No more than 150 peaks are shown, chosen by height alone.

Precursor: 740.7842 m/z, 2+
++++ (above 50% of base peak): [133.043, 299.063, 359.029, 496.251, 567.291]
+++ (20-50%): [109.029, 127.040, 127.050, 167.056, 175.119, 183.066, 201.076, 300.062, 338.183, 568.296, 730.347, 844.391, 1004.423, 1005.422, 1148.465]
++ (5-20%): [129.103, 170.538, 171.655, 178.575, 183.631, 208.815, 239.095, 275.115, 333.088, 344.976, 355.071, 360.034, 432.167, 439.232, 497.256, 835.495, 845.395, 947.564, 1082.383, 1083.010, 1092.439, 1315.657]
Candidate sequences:
  GDC(+57.02)GSC(+57.02)NYAGTYR: 99%
Formula: C58H85N19O23S2; Share of listed intensity explained: 45%; Bond coverage: 9 of 12; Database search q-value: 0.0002; Observed mass: 1479.554 Da
Peaks accounted for: y(1) = 175.12 | y(2) = 338.18 | y(3) = 439.23 | y(4) = 496.25 | y(5) = 567.29 | y(6) = 730.35 | y(7) = 844.39 | y(8) = 1004.42 | y(10) = 1148.47 | b(3) = 333.09 | imm. C(cam) = 133.04 | y(4) M+1 = 497.26 | y(5) M+1 = 568.30 | y(7) M+1 = 845.40 | y(8) M+1 = 1005.42

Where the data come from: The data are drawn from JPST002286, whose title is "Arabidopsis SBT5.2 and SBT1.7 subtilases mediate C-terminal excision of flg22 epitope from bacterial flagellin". Sample conditions: organism: Arabidopsis thaliana; strain: Columbia; material: submerged culture medium; genotype: wild type; medium: B5 liquid medium with 1% sucrose; extract: Lys-C/trypsin digest. Protein digestion was performed with trypsin. Instrument: Q Exactive; fragmentation: HCD.